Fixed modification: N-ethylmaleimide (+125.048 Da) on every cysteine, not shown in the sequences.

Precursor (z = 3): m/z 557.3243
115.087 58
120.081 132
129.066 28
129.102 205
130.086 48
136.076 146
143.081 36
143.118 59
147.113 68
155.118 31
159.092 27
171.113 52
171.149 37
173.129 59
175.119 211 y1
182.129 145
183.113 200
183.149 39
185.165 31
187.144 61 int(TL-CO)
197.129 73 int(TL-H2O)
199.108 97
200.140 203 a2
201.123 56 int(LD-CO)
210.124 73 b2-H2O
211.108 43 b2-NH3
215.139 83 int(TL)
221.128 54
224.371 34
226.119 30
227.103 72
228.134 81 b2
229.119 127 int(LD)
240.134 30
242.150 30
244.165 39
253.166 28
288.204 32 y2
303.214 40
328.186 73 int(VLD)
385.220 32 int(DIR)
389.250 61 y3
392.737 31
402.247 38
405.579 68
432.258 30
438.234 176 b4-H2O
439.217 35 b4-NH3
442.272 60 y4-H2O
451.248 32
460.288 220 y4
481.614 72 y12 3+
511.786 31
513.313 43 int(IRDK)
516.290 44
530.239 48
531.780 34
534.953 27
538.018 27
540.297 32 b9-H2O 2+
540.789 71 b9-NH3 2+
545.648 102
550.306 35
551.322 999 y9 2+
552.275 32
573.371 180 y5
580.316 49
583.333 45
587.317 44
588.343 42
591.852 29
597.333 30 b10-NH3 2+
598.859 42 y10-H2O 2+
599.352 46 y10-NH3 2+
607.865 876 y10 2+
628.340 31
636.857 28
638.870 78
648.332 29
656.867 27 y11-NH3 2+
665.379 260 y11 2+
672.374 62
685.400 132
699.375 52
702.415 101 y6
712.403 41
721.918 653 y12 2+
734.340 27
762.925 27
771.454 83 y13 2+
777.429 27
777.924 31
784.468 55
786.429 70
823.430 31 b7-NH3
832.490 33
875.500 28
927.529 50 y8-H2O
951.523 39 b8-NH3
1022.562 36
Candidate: QVLDIRDKEIATLR
Reliability: 0.99
PTMs: none; Formula: C72H128N22O23; Matched intensity: 61%; Cleavages seen: 11 of 13; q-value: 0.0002

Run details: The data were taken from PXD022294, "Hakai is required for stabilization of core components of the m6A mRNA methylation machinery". The sample originates from Drosophila melanogaster. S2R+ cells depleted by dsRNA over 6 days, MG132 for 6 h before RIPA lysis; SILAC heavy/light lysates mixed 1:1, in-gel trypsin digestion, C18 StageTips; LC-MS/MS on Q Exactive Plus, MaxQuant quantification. Digest: trypsin. Acquisition: HCD on Q Exactive Plus.